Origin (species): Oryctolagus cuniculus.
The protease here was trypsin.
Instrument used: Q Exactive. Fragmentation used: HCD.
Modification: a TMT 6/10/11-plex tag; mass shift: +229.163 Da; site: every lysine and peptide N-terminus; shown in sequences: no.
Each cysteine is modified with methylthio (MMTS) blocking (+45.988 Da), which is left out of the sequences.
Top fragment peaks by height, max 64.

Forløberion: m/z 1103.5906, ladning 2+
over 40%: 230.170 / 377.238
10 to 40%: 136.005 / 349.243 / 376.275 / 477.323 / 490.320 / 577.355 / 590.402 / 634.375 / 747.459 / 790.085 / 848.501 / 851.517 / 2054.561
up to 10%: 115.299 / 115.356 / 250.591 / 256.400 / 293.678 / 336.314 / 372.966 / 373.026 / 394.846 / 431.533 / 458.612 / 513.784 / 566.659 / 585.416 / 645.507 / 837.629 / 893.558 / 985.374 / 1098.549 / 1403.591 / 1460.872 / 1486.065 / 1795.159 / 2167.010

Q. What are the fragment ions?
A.
230.170 → tag ion
377.238 → b1+
376.275 → y1+
349.243 → a1+
477.323 → y2+
634.375 → b4+
490.320 → b2+
848.501 → b6+
590.402 → y3+
747.459 → b5+
851.517 → y5+
577.355 → b3+
1098.549 → b8+

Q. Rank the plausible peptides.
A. FLSGLTCTEQNFITK
Estimated confidence: 99%
Could also be: n/a

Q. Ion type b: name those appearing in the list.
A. b1, b2, b3, b4, b5, b6 and b8.

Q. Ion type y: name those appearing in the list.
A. y1, y2, y3 and y5.

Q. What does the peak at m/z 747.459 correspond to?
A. m/z 747.459 is assigned as b5+, that is, the first 5 residues (FLSGL), charge 1+.

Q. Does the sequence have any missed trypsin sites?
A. No missed sites.